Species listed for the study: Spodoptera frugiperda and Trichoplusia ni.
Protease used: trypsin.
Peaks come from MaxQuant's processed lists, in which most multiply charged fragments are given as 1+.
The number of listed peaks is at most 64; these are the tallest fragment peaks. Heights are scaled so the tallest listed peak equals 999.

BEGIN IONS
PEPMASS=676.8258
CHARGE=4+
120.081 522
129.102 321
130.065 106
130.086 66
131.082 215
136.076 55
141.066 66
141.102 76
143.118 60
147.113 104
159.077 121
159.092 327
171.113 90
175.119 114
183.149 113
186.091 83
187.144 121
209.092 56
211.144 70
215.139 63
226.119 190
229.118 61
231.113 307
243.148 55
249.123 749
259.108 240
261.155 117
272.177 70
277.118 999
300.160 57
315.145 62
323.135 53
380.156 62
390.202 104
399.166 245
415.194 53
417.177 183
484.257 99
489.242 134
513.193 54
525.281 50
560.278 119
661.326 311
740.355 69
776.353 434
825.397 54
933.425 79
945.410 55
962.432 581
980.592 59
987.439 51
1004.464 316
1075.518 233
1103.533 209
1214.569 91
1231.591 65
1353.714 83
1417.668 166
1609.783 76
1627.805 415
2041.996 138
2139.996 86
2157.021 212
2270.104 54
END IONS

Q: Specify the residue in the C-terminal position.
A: Lysine, K.

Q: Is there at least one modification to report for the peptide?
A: Nope.

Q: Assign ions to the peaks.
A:
| m/z | ion |
|---|---|
| 147.113 | y1 +K |
| 261.155 | y2 +N |
| 131.082 | y2++ |
| 390.202 | y3 +E |
| 933.425 | y7 |
| 1004.464 | y8 +A |
| 1103.533 | y9 +V |
| 1231.591 | y10 +Q |
| 1417.668 | y11 +W |
| 1627.805 | y13 +PI |
| 2041.996 | y17 |
| 2157.021 | y18 +D |
| 2270.104 | y19 +I |
| 277.118 | b2 +EF |
| 129.102 | y1-H2O |
| 130.086 | y1-NH3 |
| 243.148 | y2-H2O |
| 987.439 | y8-NH3 |
| 1609.783 | y13-H2O |
| 2139.996 | y18-NH3 |
| 259.108 | b2-H2O |
| 417.177 | b4-H2O |
| 249.123 | a2 |
| 141.066 | GT-H2O internal |
| 143.118 | VA-CO internal |
| 159.077 | GT internal |
| 171.113 | VA internal |
| 183.149 | PI-CO internal |
| 187.144 | TI-CO internal |
| 211.144 | PI internal |
| 215.139 | TI internal |
| 229.118 | ID internal |
| 315.145 | WQ internal |
| 415.194 | EER internal |
| 525.281 | PIWQ internal |
| 120.081 | F immonium |
| 159.092 | W immonium |

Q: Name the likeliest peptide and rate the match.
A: EFGTIDGDNKPIWQVAEEREENK - 0.99

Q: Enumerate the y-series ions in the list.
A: y1, y2, y3, y7, y8, y9, y10, y11, y13, y17, y18 and y19.

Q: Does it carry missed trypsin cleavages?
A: 1 found, after R19.